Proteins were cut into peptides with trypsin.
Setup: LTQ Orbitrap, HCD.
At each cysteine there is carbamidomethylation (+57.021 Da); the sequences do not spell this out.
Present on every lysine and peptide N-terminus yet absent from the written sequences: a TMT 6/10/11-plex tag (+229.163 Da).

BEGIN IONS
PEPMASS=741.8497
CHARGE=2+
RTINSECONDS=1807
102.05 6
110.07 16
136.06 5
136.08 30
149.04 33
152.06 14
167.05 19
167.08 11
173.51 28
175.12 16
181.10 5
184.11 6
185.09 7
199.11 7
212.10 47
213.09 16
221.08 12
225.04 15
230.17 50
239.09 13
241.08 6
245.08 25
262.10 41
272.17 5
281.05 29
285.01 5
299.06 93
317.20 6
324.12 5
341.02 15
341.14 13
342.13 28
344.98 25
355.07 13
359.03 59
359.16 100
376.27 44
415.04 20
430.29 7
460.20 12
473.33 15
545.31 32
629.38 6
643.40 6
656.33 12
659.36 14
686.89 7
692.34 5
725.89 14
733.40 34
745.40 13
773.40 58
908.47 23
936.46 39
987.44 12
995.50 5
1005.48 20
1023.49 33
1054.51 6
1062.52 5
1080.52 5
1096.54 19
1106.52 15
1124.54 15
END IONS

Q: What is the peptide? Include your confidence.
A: SLDNNYSTPNE
Estimated probability: 99%

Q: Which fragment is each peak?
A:
- 102.05: imm. E
- 136.08: imm. Y
- 230.17: intact tag
- 245.08: y2-17
- 262.10: y2
- 317.20: b1
- 341.14: y3-18
- 342.13: y3-17
- 359.16: y3
- 430.29: b2
- 460.20: y4
- 545.31: b3
- 659.36: b4
- 745.40: a5
- 773.40: b5
- 908.47: a6
- 936.46: b6
- 995.50: a7
- 1005.48: b7-18
- 1023.49: b7
- 1096.54: a8
- 1106.52: b8-18
- 1124.54: b8